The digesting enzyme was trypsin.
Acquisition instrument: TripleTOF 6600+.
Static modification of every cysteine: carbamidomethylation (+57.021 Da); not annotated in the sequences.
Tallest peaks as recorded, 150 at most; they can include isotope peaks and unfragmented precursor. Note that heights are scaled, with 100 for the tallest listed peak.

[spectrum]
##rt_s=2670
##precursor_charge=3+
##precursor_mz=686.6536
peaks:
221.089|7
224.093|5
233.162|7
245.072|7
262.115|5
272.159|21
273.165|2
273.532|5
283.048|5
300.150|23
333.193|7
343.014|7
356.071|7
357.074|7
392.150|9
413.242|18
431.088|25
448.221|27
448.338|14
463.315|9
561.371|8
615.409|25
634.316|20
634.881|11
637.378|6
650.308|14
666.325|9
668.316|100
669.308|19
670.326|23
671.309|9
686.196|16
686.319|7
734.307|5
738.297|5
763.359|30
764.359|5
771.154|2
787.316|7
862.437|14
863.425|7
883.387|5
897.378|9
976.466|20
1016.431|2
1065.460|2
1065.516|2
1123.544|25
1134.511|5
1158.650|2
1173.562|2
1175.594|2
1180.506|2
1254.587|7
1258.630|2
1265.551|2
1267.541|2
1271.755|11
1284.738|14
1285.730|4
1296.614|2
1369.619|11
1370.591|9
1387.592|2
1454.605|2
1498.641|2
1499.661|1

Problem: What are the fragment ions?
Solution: y3 = 333.19; y4 = 448.22; y6 = 634.32; y7 = 763.36; y8 = 862.44; y9 = 976.47; y10 = 1123.54; y11 = 1254.59; y12 = 1369.62; y13 = 1498.64; b3 = 300.15; b4 = 413.24; a3 = 272.16; internal-FED = 392.15; a3 M+1 = 273.17; y7 M+1 = 764.36

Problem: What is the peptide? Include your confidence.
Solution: (+42.01)-SGILFEDMFNVESVDSAR [confident]